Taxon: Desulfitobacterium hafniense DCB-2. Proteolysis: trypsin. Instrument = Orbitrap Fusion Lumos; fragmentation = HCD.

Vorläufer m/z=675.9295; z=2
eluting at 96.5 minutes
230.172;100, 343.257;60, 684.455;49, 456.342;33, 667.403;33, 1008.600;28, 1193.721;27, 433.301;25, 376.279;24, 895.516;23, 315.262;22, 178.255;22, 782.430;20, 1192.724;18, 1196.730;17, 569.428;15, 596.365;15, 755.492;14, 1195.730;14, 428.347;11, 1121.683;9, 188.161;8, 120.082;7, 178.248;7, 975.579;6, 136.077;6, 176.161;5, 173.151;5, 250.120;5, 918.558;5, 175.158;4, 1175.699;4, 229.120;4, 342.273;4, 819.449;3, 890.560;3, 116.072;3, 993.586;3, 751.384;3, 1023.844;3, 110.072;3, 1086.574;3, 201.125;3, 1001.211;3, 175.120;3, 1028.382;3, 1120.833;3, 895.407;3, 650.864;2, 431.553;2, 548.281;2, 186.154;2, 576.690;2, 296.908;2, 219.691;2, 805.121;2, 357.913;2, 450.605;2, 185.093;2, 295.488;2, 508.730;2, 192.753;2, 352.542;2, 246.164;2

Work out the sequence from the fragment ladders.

With a charge of 2+, the precursor at m/z 675.9295 amounts to 1349.844 Da as a neutral molecule.

y series, C-terminal end first, starting from the mass of water plus a proton (19.018):
y1 376.279: +357.261 = K(+229.16)
y2 433.301: +57.022 = G
y3 596.365: +163.064 = Y
y4 667.403: +71.038 = A
y5 782.430: +115.027 = D
y6 895.516: +113.086 = L/I
y7 1008.600: +113.084 = L/I
Step from the final y ion to the whole peptide (MH+): 342.25 = L/I with the terminal +229.16

The b series goes from the N-terminus, and its starting value is a proton (1.007):
b1 343.257: +342.250 = L/I with the terminal +229.16
b2 456.342: +113.085 = L/I
b3 569.428: +113.086 = L/I
b4 684.455: +115.027 = D
b5 755.492: +71.037 = A
b6 918.558: +163.066 = Y
b7 975.579: +57.021 = G
Difference between MH+ less water and the last b ion: 357.26 = K(+229.16)

Result: (tmt)-LILDAYGK(tmt), 1349.832 Da (calculated). Telling L from I takes more than these masses.

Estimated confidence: very high, 99%
Explained peaks:
ion	m/z
imm Y	136.08
internal-LD-CO	201.13
internal-LD	229.12
intact tag	230.17
a1	315.26
b1	343.26
y1	376.28
a2	428.35
y2	433.30
b2	456.34
b3	569.43
y3	596.37
y4	667.40
b4	684.46
b5	755.49
y5	782.43
a6	890.56
y6	895.52
b6	918.56
b7	975.58
y7	1008.60